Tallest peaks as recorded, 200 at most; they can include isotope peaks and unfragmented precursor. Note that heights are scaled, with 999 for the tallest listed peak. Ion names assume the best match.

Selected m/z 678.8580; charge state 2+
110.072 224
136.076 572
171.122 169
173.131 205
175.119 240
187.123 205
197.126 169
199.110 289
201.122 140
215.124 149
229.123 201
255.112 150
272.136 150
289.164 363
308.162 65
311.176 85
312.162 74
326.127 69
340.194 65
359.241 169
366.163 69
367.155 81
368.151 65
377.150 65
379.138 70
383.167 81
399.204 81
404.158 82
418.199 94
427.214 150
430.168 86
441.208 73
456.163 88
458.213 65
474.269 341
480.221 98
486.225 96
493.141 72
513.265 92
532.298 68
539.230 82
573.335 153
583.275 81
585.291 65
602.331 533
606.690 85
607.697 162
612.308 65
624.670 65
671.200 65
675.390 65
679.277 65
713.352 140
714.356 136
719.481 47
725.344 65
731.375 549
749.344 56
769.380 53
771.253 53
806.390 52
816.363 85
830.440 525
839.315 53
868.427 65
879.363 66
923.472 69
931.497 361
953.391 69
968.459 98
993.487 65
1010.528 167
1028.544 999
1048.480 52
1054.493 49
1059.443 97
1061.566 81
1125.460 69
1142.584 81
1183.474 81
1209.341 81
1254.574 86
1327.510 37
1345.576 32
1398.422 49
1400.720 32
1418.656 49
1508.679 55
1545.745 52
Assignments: y1 = 175.119, y2 = 289.164, y3 = 418.199, y5 = 602.331, y6 = 731.375, y7 = 830.440, y8 = 931.497, y9 = 1028.544, y10 = 1142.584, y2-NH3 = 272.136, y5-NH3 = 585.291, y6-H2O = 713.352, y9-H2O = 1010.528, b2-H2O = 197.126, b3-H2O = 311.176, b3-NH3 = 312.162
Peptide call: LTNPTVEALENR (0.99)
Mods: none; Formula: C57H97N17O21; Precursor mass error: -2.2 ppm; Protein's organism: Corynebacterium glutamicum; Measured neutral mass: 1355.701 Da; Order not shown by the fragments: L1-T2, A8-L9

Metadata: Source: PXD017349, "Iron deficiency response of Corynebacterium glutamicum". The sample was prepared from Corynebacterium glutamicum ATCC 13032. Conditions of this sample: strain: ATCC 13032; genotype: wild type; material: cells; medium: glucose minimal medium; time: late exponential phase; treatment: regular iron; dose: 36 µM iron. The proteins underwent trypsin digestion. Note that the instrument was TripleTOF 6600.